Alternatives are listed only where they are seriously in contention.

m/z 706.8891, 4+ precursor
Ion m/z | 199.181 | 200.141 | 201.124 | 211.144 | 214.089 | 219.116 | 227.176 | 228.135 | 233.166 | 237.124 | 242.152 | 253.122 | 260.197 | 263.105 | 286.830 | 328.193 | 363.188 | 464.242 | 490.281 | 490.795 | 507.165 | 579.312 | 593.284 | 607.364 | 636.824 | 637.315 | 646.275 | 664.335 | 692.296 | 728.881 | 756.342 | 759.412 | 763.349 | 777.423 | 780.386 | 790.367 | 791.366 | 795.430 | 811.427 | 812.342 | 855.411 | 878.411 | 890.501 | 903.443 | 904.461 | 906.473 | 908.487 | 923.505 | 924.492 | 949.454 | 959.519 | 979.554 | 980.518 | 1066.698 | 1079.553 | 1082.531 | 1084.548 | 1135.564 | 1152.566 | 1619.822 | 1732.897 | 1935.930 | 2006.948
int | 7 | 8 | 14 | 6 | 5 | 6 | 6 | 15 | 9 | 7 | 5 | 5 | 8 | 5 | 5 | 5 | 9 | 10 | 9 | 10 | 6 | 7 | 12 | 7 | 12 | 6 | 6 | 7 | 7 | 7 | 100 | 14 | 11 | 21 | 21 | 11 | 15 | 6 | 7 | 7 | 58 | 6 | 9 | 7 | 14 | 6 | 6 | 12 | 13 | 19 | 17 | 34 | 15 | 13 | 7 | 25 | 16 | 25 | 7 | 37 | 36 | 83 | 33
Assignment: AVHSVLSTLALLYALHGVAQNSGDFLK (highly likely, 90%)
Calculated monoisotopic mass: 2823.5283 Da; Mass error: -0.4 ppm; Intensity explained: 29%; Protein match: Acyl-coenzyme A oxidase (acox1, F1R071); Position in protein: 549-575; Species: Danio rerio; Observed mass: 2823.527 Da
What each peak is: y15 = 1619.822 | y16 = 1732.897 | b10 = 979.554 | y11 = 1135.564 | y7 = 780.386 | b8-H2O = 777.423 | internal-GVA = 228.135 | y17++ = 923.505 | y12++ = 636.824 | y7-NH3 = 763.349 | b9-H2O = 890.501 | b10++ = 490.281 | y2 = 260.197 | b6 = 607.364 | y5 = 579.312 | y14++ = 728.881 | b8 = 795.430

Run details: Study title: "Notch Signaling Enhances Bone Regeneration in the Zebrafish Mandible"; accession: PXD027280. Sample from Danio rerio. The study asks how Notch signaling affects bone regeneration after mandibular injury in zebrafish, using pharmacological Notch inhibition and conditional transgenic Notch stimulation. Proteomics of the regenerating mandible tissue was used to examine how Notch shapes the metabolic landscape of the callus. Recorded for this sample: material: regenerating mandible tissue. Digestion was done with trypsin. The measurements were made on Q Exactive HF. The peak lists were processed by MaxQuant, which moves fragments of known charge to their 1+ m/z.